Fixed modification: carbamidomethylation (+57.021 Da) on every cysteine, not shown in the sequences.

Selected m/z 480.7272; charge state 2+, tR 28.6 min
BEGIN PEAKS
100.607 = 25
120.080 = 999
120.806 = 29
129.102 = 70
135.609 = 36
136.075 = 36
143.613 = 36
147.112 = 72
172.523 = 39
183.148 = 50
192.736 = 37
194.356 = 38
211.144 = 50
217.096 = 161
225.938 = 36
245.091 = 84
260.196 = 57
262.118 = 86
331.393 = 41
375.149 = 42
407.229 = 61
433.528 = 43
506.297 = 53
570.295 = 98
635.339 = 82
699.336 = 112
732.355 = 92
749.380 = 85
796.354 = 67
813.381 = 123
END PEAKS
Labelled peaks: {"147.112": "y1 +K", "260.196": "y2 +L", "407.229": "y3 +M[Oxidation]", "570.295": "y4 +Y", "699.336": "y5 +E", "813.381": "y6 +N", "262.118": "b2 +FN", "129.102": "y1-H2O", "506.297": "y4-CH4SO", "635.339": "y5-CH4SO", "749.380": "y6-CH4SO", "796.354": "y6-NH3", "245.091": "b2-NH3", "120.080": "Imm-F", "136.075": "Imm-Y"}
Best match: FNEYM[Oxidation]LK - 99%
Molecular formula: C44H65N9O13S
Calculated mass: 959.4423 Da
Precursor mass error: -2.5 ppm
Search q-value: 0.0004
From protein: GTPase Der (der, A5FIR0)
Order taken from the database: none

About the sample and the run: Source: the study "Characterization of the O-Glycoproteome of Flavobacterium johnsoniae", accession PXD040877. Sample organism: Flavobacterium johnsoniae UW101. Recorded for this sample: strain: UW101; extract: SDS-PAGE gel bands, trypsin digest. Protein digestion was performed with trypsin. Acquired on Orbitrap Fusion Lumos.